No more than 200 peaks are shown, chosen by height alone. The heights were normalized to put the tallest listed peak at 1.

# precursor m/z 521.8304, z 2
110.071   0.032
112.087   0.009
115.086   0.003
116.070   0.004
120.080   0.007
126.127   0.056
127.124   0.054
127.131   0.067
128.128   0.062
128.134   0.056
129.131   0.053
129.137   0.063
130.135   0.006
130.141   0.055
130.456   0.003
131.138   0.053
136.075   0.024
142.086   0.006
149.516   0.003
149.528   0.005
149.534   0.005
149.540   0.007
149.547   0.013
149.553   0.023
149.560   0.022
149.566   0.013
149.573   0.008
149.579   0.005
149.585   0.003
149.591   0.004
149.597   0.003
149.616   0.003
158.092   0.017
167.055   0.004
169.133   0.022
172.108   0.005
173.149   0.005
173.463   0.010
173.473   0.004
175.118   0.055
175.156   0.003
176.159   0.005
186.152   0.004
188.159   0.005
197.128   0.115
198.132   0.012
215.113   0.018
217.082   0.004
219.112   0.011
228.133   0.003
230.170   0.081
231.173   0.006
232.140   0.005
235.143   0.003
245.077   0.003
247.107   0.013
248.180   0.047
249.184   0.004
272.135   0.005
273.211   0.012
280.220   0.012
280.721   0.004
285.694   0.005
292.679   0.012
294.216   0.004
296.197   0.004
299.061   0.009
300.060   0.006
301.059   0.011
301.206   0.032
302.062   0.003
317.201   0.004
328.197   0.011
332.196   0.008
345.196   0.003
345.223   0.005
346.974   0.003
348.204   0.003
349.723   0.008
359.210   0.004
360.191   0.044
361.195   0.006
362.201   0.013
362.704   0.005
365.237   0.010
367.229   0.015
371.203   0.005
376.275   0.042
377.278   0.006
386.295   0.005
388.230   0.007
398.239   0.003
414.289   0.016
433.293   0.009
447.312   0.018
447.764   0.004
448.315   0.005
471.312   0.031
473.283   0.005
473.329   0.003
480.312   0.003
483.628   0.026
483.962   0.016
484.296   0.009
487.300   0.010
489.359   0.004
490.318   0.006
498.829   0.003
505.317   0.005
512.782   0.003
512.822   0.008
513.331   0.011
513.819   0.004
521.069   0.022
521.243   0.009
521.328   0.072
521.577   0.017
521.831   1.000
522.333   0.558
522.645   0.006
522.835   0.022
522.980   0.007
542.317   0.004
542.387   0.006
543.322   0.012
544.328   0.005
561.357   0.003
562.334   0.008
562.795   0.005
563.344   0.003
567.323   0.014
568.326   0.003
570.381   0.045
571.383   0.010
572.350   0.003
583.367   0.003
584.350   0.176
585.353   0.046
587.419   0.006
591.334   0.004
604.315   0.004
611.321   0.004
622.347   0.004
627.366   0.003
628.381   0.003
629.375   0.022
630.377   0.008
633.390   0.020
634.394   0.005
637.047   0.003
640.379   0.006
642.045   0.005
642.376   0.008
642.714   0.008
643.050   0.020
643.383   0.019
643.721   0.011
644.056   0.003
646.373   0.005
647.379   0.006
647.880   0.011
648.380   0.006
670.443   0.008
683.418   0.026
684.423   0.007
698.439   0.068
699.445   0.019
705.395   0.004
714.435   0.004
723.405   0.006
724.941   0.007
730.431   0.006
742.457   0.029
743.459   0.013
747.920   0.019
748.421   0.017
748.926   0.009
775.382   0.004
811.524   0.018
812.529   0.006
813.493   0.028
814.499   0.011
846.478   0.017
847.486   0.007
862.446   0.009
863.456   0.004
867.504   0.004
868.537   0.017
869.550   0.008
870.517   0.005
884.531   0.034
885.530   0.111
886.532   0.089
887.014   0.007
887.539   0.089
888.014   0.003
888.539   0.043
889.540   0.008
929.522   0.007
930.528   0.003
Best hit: (+229.16)-ALGVQLGR [almost certain]
Mods: a TMT 6/10/11-plex tag on the N-terminus
Elemental formula: C43[13C]4H84N13[15N]O12
Theoretical neutral mass: 1041.6498 Da
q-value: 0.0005
From protein: Dynein heavy chain, cytoplasmic (CTHT_0038920, G0S3U5)
Location: 2005-2012
Protein's organism: Chaetomium thermophilum
Residues whose order the peaks leave open: none
Ion assignments: 175.118 (y1) | 232.140 (y2) | 345.223 (y3) | 473.283 (y4) | 572.350 (y5) | 629.375 (y6) | 742.457 (y7) | 301.206 (b1) | 414.289 (b2) | 471.312 (b3) | 570.381 (b4) | 698.439 (b5) | 811.524 (b6) | 868.537 (b7) | 158.092 (y1-NH3) | 215.113 (y2-NH3) | 328.197 (y3-NH3) | 273.211 (a1) | 386.295 (a2) | 542.387 (a4) | 670.443 (a5) | 512.822 (parent-H2O 2+) | 521.831 (parent 2+) | 398.239 (internal LGVQ) | 112.087 (imm R-NH3) | 230.170 (tag ion) | 126.127 (reporter) | 127.124 (reporter) | 127.131 (reporter) | 128.128 (reporter) | 128.134 (reporter) | 129.131 (reporter) | 129.137 (reporter) | 130.135 (reporter) | 130.141 (reporter) | 131.138 (reporter) | 231.173 (tag ion isotope) | 522.333 (parent 2+ isotope) | 522.835 (parent 2+ 2nd isotope) | 571.383 (b4 isotope) | 630.377 (y6 isotope) | 699.445 (b5 isotope) | 743.459 (y7 isotope) | 812.529 (b6 isotope)

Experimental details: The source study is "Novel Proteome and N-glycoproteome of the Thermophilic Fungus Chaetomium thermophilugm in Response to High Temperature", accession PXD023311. Species of origin: Thermochaetoides thermophila. Conditions of this sample: strain: CGMCC 3.17990; material: mycelium; medium: CCM medium; time: 3 days growth; temperature: 30, 50 and 55 °C mixed in one TMT set; fraction: 12. The digestion used trypsin. Instrument: Q Exactive Plus; fragmentation: HCD.